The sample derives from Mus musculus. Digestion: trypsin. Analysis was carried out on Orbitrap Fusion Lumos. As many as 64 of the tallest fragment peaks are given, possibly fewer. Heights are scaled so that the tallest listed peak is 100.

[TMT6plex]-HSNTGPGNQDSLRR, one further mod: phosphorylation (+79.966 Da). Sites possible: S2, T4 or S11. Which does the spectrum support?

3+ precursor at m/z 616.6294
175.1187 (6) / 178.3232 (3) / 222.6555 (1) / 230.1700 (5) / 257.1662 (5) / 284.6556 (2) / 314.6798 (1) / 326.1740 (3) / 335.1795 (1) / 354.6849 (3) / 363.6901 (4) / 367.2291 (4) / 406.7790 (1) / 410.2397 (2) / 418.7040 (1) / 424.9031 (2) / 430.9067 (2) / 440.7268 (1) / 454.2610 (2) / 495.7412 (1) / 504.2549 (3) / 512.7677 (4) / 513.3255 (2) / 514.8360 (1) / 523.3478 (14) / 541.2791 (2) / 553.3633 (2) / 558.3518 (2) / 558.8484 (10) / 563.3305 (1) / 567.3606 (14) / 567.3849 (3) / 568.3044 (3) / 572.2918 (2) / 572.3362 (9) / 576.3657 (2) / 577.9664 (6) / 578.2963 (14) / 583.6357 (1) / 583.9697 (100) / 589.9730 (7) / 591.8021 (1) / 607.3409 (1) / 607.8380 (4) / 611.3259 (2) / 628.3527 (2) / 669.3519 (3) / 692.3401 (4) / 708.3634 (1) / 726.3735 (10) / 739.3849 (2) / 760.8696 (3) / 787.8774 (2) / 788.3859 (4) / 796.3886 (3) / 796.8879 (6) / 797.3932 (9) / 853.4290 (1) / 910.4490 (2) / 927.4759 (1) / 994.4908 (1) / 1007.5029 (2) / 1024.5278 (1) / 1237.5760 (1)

The peptide is [TMT6plex]-HSNTGPGNQDS[Phospho]LRR; the site is S11. Evidence: b5++ at 363.6901, b4+ at 669.3519 and b5+ at 726.3735. Fits S11. Does not fit T4. What is seen for b5++ at 363.6901, b4+ at 669.3519 and b5+ at 726.3735 fits S11 and does not fit S2.

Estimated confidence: almost certain
Fragment ions: 583.9697 precursor-H3PO4+++, 726.3735 b5+, 175.1187 y1+, 230.1700 whole tag, 257.1662 y4-H3PO4++, 512.7677 y9-H3PO4++, 692.3401 y13-H3PO4++, 363.6901 b5++, 367.2291 b1+, 669.3519 b4+, 568.3044 b3+, 354.6849 b5-H2O++, 326.1740 b4-H2O++, 541.2791 y10-H3PO4++, 454.2610 b2+, 628.3527 y5-H3PO4+, 284.6556 b3++, 513.3255 y4-H3PO4+, 994.4908 b8+, 708.3634 b5-H2O+, 440.7268 b7++, 1024.5278 y9-H3PO4+, 591.8021 y11-H3PO4++, 314.6798 y5-H3PO4++, 335.1795 b4++, 927.4759 y8-H3PO4+, 1237.5760 b10+, 222.6555 y3++